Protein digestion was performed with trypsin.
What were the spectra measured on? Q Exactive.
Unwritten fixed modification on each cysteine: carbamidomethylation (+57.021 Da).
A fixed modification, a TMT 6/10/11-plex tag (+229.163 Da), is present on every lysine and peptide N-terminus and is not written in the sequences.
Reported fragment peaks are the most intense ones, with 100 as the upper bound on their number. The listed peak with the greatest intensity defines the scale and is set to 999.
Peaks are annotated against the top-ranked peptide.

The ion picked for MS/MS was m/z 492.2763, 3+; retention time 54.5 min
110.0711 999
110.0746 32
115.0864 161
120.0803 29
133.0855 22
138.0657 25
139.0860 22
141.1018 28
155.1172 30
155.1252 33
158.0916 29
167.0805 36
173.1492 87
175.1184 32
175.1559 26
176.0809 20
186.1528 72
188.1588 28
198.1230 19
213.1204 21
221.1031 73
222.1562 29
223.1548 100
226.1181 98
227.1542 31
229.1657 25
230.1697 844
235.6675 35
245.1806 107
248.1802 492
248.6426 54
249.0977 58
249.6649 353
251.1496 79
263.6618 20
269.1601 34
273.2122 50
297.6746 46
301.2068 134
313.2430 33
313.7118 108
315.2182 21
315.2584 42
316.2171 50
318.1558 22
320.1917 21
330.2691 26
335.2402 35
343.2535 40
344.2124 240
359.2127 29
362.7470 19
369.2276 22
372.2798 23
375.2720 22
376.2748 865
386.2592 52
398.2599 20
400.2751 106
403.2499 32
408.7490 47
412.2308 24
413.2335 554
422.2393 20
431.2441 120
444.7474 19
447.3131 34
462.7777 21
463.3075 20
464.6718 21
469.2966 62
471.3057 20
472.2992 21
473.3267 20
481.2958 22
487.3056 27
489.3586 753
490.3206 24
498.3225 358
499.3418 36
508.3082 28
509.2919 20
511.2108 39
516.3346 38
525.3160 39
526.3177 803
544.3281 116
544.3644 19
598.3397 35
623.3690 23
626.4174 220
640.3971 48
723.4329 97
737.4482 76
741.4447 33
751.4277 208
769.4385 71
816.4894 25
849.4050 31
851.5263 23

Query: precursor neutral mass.
Result 1473.807 Da; calc: (m/z − 1.00728) × 3.

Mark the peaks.
110.0711 (H immonium), 198.1230 (PQ-CO internal), 223.1548 (HL-CO internal), 226.1181 (PQ internal), 230.1697 (intact tag), 245.1806 (y2^2), 251.1496 (HL internal), 313.7118 (y3^2), 316.2171 (a1), 344.2124 (b1), 369.2276 (y4-NH3^2), 376.2748 (y1), 413.2335 (b2-H3PO4), 444.7474 (b6-H3PO4^2), 489.3586 (y2), 511.2108 (b2), 526.3177 (b3-H3PO4), 623.3690 (b4-H3PO4), 626.4174 (y3), 737.4482 (y4-NH3), 751.4277 (b5-H3PO4), 849.4050 (b5), 851.5263 (y5)

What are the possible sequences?
NS(+79.97)LPQHLK
How sure: 99%

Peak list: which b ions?
b1, b2 and b5.